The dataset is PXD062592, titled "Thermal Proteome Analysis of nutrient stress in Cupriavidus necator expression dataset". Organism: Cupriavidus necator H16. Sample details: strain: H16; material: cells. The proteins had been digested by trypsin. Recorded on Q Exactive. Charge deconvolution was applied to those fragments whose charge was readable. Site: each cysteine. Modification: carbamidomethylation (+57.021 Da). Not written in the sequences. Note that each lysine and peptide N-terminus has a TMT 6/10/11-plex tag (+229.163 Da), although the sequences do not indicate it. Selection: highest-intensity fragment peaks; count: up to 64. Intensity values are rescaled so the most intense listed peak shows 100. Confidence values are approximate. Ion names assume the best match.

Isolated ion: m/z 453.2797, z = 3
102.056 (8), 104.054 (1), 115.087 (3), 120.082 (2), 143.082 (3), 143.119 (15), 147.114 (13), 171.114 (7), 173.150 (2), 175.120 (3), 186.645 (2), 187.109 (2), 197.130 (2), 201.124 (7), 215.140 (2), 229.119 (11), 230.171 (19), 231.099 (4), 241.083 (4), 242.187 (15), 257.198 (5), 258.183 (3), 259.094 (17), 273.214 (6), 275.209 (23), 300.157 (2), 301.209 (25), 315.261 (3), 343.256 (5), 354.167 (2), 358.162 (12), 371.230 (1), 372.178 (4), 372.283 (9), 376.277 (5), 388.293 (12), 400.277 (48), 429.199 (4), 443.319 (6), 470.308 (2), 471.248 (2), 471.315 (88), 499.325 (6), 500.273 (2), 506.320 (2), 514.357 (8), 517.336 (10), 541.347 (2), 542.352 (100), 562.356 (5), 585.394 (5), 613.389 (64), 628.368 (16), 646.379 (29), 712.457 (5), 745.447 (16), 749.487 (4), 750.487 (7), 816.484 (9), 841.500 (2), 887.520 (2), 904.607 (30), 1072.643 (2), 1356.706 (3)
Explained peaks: 230.171 -> tag ion, 315.261 -> a1, 343.256 -> b1, 371.230 -> y5-H2O++, 372.283 -> a2, 376.277 -> y1, 400.277 -> b2, 443.319 -> a3, 471.315 -> b3, 514.357 -> a4, 542.352 -> b4, 816.484 -> y6, 887.520 -> y7
Ranked matches: {"LGAAGNTAPK": 0.90}
Modifications: only the fixed ones
Formula: C54[13C]8H106N14[15N]2O17
Calculated mass: 1356.8131 Da
Error: +3.1 ppm
Matched intensity: 41%
Bonds covered: 5 of 9
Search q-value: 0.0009
Observed mass: 1356.817 Da
Order not fixed by the main ion series: G5-P9